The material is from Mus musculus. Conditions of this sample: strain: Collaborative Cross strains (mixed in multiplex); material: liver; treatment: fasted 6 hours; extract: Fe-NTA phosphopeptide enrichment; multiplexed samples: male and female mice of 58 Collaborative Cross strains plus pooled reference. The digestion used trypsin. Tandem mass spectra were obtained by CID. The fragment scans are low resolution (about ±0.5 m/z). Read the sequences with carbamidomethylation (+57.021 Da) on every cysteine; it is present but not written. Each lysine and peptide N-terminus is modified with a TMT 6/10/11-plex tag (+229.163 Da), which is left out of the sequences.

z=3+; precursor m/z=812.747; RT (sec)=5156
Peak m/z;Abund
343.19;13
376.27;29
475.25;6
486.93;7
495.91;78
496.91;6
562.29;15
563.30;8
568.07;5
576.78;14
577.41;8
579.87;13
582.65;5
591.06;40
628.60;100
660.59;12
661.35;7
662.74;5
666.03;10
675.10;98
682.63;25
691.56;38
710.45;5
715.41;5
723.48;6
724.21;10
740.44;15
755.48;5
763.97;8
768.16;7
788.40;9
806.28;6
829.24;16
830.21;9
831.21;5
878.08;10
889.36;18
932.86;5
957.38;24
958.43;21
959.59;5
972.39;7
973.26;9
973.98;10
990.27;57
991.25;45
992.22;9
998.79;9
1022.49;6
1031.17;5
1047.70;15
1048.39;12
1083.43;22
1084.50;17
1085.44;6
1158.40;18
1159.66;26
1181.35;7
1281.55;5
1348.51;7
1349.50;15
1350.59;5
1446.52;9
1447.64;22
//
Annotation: [(376.27, "y1"), (475.25, "y2"), (562.29, "y3"), (806.28, "y5"), (990.27, "y7"), (495.91, "y7²⁺"), (1158.40, "y9"), (579.87, "y9²⁺"), (628.60, "y10²⁺"), (740.44, "y12²⁺"), (878.08, "y14²⁺"), (1047.70, "y17²⁺"), (343.19, "b1"), (957.38, "b6"), (1181.35, "b8"), (1446.52, "b11"), (724.21, "b11²⁺"), (1031.17, "b17²⁺"), (788.40, "y5-H2O"), (662.74, "y11-H3PO4²⁺"), (755.48, "y13-H3PO4²⁺"), (1083.43, "b8-H3PO4"), (591.06, "b9-H3PO4²⁺"), (1348.51, "b11-H3PO4"), (675.10, "b11-H3PO4²⁺"), (723.48, "b12-H3PO4²⁺"), (889.36, "b15-H3PO4²⁺"), (691.56, "y4 or y12-H3PO4²⁺"), (829.24, "b5 or y14-H3PO4²⁺"), (998.79, "y16²⁺ or y17-H3PO4²⁺"), (563.30, "y3 M+1"), (991.25, "y7 M+1"), (1084.50, "b8-H3PO4 M+1")]
Leading candidate: IPNQFQGS[Phospho]PPAPSDESVK (prob. 99%)
Formula: C99[13C]8H169N24[15N]2O36P
Explained intensity: 72%
Taxon: Mus musculus
Observed mass: 2435.219 Da